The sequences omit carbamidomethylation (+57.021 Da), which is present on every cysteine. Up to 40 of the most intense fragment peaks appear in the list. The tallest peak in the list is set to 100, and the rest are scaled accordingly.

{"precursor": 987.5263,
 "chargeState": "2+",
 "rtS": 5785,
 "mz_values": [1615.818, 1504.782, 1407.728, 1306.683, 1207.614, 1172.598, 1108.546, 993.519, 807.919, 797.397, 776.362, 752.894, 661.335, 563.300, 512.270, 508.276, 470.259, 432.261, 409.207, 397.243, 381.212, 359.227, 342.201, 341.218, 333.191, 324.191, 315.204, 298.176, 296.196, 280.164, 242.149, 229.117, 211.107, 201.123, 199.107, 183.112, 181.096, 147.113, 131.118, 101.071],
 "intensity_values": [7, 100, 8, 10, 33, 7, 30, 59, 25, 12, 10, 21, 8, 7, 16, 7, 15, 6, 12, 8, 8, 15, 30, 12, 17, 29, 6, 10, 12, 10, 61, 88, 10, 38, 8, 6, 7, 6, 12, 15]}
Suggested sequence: EVIQPTVVDPVSFMVWK
Probability correct: 0.99
Theoretical neutral mass: 1973.0332 Da
Precursor mass error: +2.4 ppm
Backbone bonds with an ion: 13 of 16
Source protein: methylenetetrahydrofolate reductase (NADH) (AXG93_544s1010, A0A176VGK9)
Protein positions: 523-539
Taxon: Marchantia polymorpha
Stretches of unproven order: E1-V2, P10-V11, S12-F13
Fragment matches: 101.071 immonium Q | 147.113 y1+ | 181.096 int(PT-H2O) | 199.107 int(PT) | 201.123 a2+ | 211.107 b2-H2O+ | 229.117 b2+ | 242.149 int(IQ) | 280.164 int(PTV-H2O) | 298.176 int(PTV) | 324.191 b3-H2O+ | 333.191 y2+ | 341.218 int(VIQ) | 342.201 b3+ | 397.243 int(PTVV) | 432.261 y3+ | 470.259 b4+ | 512.270 int(PTVVD) | 563.300 y4+ | 661.335 int(PVSFMV) | 752.894 y13++ | 797.397 y6+ | 807.919 y14-H2O++ | 993.519 y8+ | 1108.546 y9+ | 1207.614 y10+ | 1306.683 y11+ | 1407.728 y12+ | 1504.782 y13+ | 1615.818 y14-NH3+

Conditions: Species of origin: Marchantia polymorpha. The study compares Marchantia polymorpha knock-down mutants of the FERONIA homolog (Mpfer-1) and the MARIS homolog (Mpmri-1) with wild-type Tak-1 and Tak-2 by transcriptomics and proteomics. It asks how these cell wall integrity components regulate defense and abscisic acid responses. Sample conditions: run type: fraction series; material: thallus with rhizoids; pooled conditions: Tak-1, Tak-2, Mpfer-1, Mpmri-1; extract: strong cation exchange fractionation; fraction: SCX fraction 6. The enzyme used for digestion was trypsin. Recorded with HCD fragmentation (instrument: Q Exactive Plus).